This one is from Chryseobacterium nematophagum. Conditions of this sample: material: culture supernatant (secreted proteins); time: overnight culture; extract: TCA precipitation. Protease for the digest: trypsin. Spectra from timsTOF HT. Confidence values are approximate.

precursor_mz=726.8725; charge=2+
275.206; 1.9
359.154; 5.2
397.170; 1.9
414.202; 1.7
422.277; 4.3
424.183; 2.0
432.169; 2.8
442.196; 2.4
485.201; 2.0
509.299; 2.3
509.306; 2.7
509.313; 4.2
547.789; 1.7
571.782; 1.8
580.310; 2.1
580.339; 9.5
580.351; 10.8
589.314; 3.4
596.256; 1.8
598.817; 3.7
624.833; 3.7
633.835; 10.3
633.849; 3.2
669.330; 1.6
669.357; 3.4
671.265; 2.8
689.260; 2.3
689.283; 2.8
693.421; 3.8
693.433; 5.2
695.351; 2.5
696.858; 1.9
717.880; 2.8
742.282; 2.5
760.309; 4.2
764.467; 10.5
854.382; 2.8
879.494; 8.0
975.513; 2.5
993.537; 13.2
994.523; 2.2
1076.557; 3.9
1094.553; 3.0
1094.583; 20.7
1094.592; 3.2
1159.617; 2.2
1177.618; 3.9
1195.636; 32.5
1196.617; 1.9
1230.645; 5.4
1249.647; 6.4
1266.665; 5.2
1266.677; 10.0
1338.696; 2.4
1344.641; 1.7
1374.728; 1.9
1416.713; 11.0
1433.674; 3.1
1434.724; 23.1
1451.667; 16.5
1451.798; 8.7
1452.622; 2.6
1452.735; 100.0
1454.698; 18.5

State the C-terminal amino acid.
K (lysine).

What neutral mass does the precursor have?
Applying (m/z − 1.00728) × 2 yields 1451.730 Da.

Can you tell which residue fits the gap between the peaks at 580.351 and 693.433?
The match is leucine or isoleucine (L/I): gap 113.082, residue mass 113.084.

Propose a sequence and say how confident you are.
N[+0.9840]AATTNDAIASFKK
Conf.: 0.98

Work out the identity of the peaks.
{"1452.735": "parent", "1195.636": "y11", "1094.583": "y10", "993.537": "y9", "580.351": "y5", "764.467": "y7", "633.835": "y12^2", "879.494": "y8", "1249.647": "y12-17", "1266.665": "y12", "693.433": "y6", "359.154": "b4", "422.277": "y3", "760.309": "b8", "1076.557": "y10-18", "1177.618": "y11-18", "624.833": "y12-18^2", "589.314": "y11-18^2", "669.357": "y13^2", "689.283": "b7", "671.265": "b7-18", "509.306": "y4", "975.513": "y9-18", "442.196": "b5-18", "275.206": "y2", "547.789": "y10^2", "414.202": "internal NDAI"}